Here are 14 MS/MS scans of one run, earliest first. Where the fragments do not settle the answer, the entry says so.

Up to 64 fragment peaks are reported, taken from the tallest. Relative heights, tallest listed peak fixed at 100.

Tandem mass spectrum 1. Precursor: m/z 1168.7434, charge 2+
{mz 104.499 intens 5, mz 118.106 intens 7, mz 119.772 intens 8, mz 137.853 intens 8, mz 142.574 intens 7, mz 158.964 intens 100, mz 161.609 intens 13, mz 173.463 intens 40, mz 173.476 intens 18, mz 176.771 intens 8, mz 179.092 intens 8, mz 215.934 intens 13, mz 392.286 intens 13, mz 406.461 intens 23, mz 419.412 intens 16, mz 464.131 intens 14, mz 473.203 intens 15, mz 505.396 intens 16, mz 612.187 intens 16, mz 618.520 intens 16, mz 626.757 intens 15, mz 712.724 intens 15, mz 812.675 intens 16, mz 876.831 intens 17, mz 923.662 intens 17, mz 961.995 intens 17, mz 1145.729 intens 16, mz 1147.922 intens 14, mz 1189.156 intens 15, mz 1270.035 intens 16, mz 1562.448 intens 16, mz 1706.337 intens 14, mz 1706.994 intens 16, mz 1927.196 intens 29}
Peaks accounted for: none made
First choice: no peptide assigned

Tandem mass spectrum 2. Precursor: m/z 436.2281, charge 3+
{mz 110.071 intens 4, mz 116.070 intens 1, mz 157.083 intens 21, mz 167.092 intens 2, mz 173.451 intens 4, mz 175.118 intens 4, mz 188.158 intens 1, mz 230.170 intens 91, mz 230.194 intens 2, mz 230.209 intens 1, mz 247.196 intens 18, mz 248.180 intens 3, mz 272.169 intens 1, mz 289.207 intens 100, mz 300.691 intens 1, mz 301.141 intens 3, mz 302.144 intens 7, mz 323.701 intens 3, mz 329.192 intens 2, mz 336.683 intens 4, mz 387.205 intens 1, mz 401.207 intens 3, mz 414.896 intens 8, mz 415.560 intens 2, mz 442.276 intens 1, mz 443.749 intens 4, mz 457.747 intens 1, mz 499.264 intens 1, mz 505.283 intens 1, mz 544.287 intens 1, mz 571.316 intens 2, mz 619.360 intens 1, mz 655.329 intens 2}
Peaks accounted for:
y1: 175.118
cleaved tag: 230.170
y3-CH4SO: 329.192
b4++: 336.683
b5++: 401.207
p-CH4SO+++: 414.896
y4-CH4SO: 442.276
b6++: 457.747
y5-CH4SO: 571.316
b4-NH3: 655.329
First choice: [TMT6plex]-RGNDEIM[Oxidation]AR (55%)

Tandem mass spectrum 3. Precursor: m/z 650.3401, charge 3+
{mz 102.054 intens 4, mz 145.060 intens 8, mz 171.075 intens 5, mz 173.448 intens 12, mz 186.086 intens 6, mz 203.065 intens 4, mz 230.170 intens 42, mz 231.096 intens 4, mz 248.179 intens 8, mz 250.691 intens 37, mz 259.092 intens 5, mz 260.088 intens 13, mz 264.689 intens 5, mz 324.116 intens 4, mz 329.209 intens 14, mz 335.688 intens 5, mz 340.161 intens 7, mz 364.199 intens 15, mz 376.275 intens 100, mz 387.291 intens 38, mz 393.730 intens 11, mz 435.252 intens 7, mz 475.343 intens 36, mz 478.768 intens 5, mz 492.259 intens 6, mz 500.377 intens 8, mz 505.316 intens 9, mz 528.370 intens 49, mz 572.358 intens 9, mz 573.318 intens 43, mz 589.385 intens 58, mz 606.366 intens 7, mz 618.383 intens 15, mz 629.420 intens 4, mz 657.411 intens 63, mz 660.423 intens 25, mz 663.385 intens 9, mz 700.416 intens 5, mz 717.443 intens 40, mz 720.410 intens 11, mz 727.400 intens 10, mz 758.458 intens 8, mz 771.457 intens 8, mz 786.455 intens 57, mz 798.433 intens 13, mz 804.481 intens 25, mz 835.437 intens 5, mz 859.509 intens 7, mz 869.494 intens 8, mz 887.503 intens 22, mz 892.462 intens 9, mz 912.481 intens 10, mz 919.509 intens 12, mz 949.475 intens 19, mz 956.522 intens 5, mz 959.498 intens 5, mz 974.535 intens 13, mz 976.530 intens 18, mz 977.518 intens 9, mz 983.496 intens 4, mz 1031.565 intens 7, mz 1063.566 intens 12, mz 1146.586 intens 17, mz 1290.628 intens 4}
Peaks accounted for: none made
First choice: no peptide assigned

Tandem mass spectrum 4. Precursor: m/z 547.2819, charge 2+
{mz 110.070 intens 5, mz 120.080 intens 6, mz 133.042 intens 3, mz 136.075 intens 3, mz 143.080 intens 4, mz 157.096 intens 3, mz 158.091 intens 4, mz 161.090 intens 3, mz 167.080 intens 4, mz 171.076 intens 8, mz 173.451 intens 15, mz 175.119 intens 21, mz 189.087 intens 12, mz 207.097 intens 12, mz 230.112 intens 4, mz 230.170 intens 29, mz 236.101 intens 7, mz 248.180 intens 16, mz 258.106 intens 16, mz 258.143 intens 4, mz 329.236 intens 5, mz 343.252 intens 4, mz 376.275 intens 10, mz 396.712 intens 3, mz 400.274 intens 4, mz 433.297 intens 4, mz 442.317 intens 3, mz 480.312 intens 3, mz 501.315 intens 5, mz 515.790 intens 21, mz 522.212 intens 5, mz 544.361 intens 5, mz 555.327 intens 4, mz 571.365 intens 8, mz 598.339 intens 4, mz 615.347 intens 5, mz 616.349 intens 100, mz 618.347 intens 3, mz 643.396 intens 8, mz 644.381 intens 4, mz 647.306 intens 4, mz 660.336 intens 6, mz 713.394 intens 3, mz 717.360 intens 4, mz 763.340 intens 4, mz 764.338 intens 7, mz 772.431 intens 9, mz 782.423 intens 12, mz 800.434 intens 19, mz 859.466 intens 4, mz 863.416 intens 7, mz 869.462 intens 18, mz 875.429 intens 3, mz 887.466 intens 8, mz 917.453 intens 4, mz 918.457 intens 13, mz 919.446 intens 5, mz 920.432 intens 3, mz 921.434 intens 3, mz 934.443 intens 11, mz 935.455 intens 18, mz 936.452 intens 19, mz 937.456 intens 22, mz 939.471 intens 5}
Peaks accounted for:
y2-H2O: 189.087
y2: 207.097
cleaved tag: 230.170
b1: 343.252
b2: 400.274
b3: 501.315
b4-H2O: 598.339
b4: 616.349
b5: 713.394
b6-H2O: 782.423
b6: 800.434
a7: 859.466
b7-H2O: 869.462
b7: 887.466
First choice: [TMT6plex]-IGTDPSSTS (90%)
Mass error: -0.8 ppm
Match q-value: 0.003

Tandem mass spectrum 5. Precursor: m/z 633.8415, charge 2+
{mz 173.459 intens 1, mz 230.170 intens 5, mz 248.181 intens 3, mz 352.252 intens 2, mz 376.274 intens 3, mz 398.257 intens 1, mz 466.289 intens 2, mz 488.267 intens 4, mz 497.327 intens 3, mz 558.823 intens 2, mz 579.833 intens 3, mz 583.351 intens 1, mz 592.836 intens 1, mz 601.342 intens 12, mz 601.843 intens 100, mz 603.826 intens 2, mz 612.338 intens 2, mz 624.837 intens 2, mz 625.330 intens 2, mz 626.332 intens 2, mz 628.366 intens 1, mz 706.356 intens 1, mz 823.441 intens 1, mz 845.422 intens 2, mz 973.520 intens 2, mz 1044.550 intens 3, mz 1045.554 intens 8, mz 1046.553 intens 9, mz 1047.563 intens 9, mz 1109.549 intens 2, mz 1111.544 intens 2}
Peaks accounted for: none made
First choice: none found

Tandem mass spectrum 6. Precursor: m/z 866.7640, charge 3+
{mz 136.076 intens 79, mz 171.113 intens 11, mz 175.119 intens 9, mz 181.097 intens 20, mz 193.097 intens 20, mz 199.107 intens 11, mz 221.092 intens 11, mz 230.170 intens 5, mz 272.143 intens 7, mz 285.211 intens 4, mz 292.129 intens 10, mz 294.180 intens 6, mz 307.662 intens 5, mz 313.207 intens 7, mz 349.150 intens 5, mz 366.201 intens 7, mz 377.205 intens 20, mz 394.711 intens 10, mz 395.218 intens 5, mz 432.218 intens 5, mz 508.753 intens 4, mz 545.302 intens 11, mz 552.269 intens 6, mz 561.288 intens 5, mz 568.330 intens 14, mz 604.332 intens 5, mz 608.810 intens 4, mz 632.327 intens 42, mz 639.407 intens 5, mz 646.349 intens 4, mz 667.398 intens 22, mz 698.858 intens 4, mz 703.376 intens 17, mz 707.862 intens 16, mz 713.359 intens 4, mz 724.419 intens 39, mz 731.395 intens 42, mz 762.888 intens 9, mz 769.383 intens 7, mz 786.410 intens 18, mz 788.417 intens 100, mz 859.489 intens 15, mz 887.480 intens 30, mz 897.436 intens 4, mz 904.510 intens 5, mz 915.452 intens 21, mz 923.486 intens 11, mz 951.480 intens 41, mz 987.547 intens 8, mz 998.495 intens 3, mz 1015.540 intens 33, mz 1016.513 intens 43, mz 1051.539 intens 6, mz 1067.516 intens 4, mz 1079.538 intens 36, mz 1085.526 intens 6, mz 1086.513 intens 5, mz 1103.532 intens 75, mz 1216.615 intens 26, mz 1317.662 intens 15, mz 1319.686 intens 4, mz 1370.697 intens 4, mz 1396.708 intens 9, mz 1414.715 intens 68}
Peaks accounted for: none made
First choice: unidentified

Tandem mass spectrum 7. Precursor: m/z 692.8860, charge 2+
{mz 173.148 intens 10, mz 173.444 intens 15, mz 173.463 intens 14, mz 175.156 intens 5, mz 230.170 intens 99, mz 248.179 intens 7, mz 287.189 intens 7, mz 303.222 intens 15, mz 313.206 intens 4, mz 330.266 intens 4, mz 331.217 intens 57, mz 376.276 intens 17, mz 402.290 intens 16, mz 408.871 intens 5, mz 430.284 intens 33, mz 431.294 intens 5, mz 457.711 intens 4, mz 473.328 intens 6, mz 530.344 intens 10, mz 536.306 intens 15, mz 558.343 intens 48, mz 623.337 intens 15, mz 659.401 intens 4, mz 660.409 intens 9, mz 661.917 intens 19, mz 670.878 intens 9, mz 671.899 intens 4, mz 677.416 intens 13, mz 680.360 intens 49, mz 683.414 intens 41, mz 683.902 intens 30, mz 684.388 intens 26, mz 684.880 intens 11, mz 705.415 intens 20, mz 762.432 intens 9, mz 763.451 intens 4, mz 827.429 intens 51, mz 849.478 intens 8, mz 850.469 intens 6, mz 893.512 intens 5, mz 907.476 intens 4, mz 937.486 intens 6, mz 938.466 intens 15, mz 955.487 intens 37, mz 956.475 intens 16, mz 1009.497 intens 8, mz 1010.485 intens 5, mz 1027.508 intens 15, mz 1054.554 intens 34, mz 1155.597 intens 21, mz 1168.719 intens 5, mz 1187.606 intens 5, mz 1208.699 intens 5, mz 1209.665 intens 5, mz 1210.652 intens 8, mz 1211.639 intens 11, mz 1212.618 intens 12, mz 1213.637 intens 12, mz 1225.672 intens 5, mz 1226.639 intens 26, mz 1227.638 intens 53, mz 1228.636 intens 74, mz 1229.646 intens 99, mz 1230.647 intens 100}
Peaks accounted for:
cleaved tag: 230.170
a1: 303.222
y2-H2O: 313.206
b1: 331.217
a4: 677.416
y4: 680.360
b4: 705.415
b6: 1054.554
b7: 1210.652
First choice: [TMT6plex]-TFLNWYRR (40%); else [TMT6plex]-SAGFLSGC[Carbamidomethyl]K[TMT6plex] (5%)

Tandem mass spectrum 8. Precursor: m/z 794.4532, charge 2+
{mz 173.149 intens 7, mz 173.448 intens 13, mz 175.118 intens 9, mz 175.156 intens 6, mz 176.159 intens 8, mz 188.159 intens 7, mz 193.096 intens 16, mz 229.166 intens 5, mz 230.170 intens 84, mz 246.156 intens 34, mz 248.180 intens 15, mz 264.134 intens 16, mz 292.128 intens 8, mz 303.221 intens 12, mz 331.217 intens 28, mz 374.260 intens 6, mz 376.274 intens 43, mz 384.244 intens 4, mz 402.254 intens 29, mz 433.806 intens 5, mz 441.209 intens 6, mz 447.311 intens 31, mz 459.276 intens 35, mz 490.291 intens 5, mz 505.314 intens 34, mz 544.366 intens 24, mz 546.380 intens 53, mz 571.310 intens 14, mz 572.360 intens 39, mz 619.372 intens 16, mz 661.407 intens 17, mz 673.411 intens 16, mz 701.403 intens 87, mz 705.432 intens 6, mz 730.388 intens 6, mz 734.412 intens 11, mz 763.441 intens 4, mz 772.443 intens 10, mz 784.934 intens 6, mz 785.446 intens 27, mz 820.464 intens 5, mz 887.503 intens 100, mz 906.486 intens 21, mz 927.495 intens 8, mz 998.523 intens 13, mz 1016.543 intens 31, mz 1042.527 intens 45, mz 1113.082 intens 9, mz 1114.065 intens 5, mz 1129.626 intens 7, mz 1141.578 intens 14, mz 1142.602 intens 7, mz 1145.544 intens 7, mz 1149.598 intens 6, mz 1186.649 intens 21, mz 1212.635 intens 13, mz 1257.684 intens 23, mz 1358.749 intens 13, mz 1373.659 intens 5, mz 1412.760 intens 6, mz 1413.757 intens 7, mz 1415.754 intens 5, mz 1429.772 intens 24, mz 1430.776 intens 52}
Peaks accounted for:
y1: 175.118
cleaved tag: 230.170
y2: 331.217
y3: 459.276
y4: 572.360
y5: 701.403
y6: 772.443
p-H2O++: 785.446
b6: 887.503
b7-H2O: 998.523
b7: 1016.543
b8: 1129.626
b9: 1257.684
b10: 1413.757
First choice: [TMT6plex]-LRDAMAELQRR (35%)

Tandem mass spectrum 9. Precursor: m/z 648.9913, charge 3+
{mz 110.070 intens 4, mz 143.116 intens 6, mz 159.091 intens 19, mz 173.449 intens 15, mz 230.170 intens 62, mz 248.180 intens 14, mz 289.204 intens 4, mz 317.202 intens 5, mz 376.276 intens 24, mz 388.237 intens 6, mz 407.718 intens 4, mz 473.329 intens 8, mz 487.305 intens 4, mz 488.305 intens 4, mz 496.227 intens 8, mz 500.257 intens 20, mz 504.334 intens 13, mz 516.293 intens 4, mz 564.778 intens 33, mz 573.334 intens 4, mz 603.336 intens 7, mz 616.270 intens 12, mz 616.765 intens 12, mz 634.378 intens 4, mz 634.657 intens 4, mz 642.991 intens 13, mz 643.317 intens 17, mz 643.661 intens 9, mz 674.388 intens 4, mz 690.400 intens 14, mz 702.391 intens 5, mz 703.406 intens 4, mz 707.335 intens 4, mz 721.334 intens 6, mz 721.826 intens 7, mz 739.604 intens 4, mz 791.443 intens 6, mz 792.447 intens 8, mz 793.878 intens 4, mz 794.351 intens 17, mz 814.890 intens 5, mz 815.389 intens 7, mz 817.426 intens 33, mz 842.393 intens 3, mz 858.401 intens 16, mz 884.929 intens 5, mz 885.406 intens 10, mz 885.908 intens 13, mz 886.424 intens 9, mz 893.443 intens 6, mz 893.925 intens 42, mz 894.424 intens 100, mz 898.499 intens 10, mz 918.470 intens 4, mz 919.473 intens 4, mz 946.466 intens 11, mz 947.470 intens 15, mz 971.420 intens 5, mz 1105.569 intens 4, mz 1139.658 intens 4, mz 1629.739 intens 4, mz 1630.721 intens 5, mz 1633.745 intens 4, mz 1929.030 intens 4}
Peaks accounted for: none made
First choice: unassigned

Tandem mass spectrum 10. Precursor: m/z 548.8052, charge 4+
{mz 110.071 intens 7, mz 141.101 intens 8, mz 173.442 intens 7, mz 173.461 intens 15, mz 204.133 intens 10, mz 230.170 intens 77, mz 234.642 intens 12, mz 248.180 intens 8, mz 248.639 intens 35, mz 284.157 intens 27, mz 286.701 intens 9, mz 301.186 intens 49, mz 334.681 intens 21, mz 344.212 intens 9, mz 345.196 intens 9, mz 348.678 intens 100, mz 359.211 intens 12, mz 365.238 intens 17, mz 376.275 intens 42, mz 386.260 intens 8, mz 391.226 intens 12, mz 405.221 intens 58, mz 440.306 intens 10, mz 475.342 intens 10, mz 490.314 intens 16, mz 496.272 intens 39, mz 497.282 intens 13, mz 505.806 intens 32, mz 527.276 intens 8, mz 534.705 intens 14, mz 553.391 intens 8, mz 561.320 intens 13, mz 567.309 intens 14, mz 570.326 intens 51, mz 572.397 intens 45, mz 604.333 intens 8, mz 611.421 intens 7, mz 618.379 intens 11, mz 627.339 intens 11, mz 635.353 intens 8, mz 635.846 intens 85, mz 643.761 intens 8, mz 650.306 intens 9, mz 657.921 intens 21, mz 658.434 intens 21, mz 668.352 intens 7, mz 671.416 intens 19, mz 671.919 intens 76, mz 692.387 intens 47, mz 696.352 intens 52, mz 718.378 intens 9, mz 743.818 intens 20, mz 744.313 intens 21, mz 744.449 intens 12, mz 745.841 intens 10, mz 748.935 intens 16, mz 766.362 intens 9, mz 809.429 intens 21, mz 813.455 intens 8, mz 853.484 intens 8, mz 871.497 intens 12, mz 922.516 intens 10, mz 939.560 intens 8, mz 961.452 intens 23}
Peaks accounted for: none made
First choice: none found

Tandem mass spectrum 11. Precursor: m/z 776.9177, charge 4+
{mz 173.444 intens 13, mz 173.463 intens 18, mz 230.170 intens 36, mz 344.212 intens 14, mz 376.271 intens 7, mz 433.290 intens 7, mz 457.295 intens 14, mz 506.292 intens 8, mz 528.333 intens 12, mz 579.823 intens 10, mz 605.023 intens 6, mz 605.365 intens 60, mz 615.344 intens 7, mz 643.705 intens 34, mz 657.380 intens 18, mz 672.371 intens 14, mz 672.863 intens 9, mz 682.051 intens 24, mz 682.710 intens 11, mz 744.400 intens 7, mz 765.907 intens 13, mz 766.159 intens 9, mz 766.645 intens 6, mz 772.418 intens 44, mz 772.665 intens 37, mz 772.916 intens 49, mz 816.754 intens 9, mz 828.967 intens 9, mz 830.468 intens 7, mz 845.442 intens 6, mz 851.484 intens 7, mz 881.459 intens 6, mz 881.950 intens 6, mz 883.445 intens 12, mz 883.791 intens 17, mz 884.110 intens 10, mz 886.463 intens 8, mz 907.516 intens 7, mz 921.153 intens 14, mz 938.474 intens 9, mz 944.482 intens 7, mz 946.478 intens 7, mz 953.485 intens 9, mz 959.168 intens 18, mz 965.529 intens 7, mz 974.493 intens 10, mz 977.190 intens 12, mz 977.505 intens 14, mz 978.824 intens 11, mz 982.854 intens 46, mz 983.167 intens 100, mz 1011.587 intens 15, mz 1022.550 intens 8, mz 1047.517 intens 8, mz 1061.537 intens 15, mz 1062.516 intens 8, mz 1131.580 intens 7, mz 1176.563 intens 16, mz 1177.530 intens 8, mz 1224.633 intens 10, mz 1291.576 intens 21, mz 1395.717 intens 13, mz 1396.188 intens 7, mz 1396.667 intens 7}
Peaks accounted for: none made
First choice: no confident match

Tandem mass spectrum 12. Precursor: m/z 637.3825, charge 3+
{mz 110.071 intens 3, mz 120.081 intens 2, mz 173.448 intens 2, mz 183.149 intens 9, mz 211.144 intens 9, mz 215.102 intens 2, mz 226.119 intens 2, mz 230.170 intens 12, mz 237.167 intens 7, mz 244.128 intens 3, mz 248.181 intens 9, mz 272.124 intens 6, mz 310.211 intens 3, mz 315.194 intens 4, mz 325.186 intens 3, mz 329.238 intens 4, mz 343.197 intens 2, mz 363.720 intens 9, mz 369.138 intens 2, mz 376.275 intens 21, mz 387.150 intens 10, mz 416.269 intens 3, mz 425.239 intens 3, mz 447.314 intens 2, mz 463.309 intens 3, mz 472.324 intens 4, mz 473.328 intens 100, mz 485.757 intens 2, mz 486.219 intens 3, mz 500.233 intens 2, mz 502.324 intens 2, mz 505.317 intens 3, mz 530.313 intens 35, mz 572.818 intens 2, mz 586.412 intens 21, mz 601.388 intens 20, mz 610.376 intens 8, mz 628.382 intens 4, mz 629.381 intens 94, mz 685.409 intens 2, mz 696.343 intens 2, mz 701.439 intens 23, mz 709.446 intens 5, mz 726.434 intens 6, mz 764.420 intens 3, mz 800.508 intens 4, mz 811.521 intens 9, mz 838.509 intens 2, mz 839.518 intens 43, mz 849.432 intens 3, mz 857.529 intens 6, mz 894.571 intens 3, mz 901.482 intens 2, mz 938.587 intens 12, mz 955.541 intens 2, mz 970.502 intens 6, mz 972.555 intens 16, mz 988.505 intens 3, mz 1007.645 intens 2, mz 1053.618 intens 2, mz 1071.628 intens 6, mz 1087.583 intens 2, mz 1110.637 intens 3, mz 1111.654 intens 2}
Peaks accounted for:
cleaved tag: 230.170
y2++: 237.167
internal-GDV: 272.124
internal-VLP: 310.211
y1: 376.275
internal-DGDV: 387.150
internal-DVLP: 425.239
y2: 473.328
y3: 586.412
y5: 800.508
y6-H2O: 839.518
y6: 857.529
y7: 972.555
First choice: [TMT6plex]-YK[TMT6plex]TSDGDVLPK[TMT6plex] (45%)

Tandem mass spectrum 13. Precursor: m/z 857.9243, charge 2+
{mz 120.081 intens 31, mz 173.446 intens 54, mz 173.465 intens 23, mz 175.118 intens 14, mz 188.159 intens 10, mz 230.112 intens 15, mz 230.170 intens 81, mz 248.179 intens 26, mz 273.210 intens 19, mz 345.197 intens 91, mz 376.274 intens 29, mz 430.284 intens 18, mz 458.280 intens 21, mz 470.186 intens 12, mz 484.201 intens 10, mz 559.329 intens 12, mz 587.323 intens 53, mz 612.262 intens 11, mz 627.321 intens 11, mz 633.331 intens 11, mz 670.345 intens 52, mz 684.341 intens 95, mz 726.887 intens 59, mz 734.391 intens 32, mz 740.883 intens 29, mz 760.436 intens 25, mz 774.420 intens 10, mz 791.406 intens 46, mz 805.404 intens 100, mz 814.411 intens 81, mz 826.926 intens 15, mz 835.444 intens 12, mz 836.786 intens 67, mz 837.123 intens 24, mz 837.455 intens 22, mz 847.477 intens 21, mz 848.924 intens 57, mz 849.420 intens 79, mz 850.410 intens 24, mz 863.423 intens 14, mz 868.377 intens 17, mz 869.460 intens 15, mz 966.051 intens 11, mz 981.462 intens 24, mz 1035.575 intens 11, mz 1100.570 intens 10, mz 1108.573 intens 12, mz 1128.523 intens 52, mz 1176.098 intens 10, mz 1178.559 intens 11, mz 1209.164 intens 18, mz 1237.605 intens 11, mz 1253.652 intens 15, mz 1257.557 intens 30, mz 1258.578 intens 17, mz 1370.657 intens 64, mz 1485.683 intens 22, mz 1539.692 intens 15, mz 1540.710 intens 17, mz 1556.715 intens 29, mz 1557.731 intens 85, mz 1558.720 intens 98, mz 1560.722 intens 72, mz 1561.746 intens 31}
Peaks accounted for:
imm F: 120.081
y1: 175.118
cleaved tag: 230.170
a2: 430.284
b2: 458.280
a3: 559.329
b3: 587.323
b4: 734.391
p-H2O++: 848.924
p-NH3++: 849.420
b5: 863.423
y8: 981.462
y9: 1128.523
y10: 1257.557
b11: 1540.710
First choice: [TMT6plex]-LDEFENFVESTR (35%); else [TMT6plex]-DLEFENFVESTR (5%)

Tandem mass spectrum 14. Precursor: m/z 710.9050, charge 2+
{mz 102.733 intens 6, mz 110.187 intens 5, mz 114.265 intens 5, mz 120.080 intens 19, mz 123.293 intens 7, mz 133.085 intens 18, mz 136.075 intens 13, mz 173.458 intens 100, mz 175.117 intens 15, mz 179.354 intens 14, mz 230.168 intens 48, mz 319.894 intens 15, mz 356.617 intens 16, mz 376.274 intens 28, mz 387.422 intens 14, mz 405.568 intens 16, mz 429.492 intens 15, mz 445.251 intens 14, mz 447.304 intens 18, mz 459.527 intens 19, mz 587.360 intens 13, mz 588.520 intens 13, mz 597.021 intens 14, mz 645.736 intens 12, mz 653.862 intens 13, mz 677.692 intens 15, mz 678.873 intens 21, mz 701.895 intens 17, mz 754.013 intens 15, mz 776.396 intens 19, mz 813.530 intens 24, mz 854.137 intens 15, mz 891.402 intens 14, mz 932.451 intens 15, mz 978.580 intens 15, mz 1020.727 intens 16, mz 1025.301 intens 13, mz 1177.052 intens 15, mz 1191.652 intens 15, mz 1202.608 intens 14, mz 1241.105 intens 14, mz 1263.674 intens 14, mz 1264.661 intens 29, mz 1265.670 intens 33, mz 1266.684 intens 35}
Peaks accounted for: none made
First choice: not identified

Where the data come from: Species sampled: Arabidopsis thaliana. Sample conditions: material: seedling. Proteins were cut into peptides with trypsin. Peptides were fragmented with HCD and the spectra were recorded on Q Exactive.